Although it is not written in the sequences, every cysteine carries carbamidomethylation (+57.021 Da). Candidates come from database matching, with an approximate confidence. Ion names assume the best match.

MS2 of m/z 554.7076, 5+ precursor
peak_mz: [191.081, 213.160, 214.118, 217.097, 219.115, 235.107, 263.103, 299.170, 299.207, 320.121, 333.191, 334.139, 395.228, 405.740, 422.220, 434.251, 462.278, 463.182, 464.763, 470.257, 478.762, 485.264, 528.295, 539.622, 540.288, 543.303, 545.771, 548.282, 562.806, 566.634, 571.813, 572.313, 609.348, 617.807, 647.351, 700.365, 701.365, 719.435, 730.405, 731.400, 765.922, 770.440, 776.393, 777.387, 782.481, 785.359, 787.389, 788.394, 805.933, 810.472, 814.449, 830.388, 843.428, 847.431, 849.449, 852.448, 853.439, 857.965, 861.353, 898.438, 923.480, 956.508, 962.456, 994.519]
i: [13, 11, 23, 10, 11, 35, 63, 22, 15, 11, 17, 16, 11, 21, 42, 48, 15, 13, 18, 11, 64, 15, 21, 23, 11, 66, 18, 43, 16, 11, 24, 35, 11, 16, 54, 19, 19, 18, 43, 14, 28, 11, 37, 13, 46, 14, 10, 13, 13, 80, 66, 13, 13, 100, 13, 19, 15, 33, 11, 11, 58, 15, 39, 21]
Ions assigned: 422.220 (b(8)^2) | 478.762 (b(9)^2) | 528.295 (b(10)^2) | 543.303 (y(14)^3) | 562.806 (b(11)-H2O^2) | 571.813 (b(11)^2) | 572.313 (y(15)^3) | 609.348 (y(10)^2) | 730.405 (y(12)^2) | 765.922 (y(13)^2) | 805.933 (y(14)-NH3^2) | 814.449 (y(14)^2) | 843.428 (b(8)) | 849.449 (y(15)-NH3^2) | 857.965 (y(15)^2) | 956.508 (b(9))
Best candidate: RKGEVASDLVSPANQELHVEKPLPR [0.90]
PTMs: none
Elemental formula: C120H201N37O38
Precursor mass error: +3.0 ppm
Bond coverage: 7 of 24
Protein match: Transcription factor 20 (TCF20, Q9UGU0)
Residues: 1408-1432
Observed mass: 2768.502 Da
Order not fixed by the main ion series: R1-D8, N14-Q15, E16-R25

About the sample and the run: Organism of origin: Homo sapiens. Conditions of this sample: strain: U2OS; treatment: hydroxyurea; time: 2 h; extract: His10-SUMO-2 conjugate purification (denaturing). Digestion was done with trypsin. Note that fragmentation was by HCD.